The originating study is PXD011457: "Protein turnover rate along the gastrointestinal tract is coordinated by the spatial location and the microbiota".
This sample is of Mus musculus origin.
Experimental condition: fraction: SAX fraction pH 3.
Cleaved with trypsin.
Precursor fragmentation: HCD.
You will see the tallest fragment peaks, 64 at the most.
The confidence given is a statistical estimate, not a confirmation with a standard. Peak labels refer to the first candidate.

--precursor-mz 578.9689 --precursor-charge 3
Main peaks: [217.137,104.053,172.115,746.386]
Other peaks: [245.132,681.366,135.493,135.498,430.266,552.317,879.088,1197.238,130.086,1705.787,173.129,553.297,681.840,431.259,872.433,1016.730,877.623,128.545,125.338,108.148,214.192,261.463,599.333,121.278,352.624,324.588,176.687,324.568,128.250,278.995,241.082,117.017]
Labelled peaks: 431.259 is y7²⁺; 552.317 is y9²⁺ +LE; 681.366 is y11²⁺ +EE; 245.132 is b2 +ML; 130.086 is y1-NH3; 217.137 is a2; 104.053 is Imm-M
Putative peptide: MLEEELEAMRRSLK
Confidence: 0.90
Mods: none
Chemical formula: C72H127N21O24S2
Matched intensity: 39%
Backbone bonds with an ion: 4 of 13
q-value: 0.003
Protein: Desmoplakin (Dsp, E9Q557)
Residues: 1605-1618
Organism: Mus musculus
Order not fixed by the main ion series: M1-L2, L6-E7, A8-K14